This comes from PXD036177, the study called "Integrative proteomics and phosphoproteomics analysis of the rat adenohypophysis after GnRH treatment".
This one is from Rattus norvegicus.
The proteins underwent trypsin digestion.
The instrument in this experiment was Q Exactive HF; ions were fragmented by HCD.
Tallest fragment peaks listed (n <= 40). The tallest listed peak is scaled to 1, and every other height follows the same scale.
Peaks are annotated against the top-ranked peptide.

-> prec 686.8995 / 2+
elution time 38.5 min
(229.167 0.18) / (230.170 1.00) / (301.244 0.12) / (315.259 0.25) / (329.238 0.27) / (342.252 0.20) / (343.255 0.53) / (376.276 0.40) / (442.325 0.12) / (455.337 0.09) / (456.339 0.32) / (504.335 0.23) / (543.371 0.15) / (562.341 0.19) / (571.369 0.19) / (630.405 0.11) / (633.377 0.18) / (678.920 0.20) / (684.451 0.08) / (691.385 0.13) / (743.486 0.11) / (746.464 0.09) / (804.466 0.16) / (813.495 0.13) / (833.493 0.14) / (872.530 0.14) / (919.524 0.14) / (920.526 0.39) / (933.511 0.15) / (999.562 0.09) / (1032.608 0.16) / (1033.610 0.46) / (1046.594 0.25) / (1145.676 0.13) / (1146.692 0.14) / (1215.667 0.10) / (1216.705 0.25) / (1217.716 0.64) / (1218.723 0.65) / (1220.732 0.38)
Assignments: 376.276 [y1 +K(tmt)], 230.170 [cleaved tag]
Matches:
  (tmt)-DQYLFTK(tmt)	0.50
Measured neutral mass: 1371.784 Da